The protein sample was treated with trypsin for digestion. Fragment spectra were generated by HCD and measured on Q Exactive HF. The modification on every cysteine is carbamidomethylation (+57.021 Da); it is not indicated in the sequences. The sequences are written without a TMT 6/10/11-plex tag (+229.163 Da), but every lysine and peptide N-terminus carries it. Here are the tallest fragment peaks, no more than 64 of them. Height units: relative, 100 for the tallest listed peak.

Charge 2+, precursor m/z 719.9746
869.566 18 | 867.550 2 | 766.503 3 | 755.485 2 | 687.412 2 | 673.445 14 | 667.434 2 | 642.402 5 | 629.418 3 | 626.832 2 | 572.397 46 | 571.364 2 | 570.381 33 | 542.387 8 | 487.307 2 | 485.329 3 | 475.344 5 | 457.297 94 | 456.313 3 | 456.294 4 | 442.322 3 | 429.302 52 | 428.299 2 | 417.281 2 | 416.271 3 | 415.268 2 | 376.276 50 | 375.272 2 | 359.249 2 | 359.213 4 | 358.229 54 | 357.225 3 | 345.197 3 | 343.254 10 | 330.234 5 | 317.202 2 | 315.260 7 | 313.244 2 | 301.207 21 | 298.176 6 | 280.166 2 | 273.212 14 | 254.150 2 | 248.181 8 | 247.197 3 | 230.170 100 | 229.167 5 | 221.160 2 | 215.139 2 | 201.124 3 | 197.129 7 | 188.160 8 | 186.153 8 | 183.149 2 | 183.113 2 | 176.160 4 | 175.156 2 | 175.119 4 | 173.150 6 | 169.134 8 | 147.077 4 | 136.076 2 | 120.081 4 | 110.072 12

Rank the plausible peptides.
AGVIPVTPVK
Confidence: high

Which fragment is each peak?
internal PV-CO = 169.134; internal VT-H2O = 183.113; internal PV = 197.129; internal VT = 201.124; cleaved tag = 230.170; a1 = 273.212; internal PVT-H2O = 280.166; internal PVT = 298.176; b1 = 301.207; a2 = 330.234; b2 = 358.229; y1-NH3 = 359.249; y1 = 376.276; a3 = 429.302; b3 = 457.297; y2 = 475.344; a4 = 542.387; b4 = 570.381; y3 = 572.397; b5 = 667.434; y4 = 673.445; y5-NH3 = 755.485; b6 = 766.503; b7 = 867.550; y6 = 869.566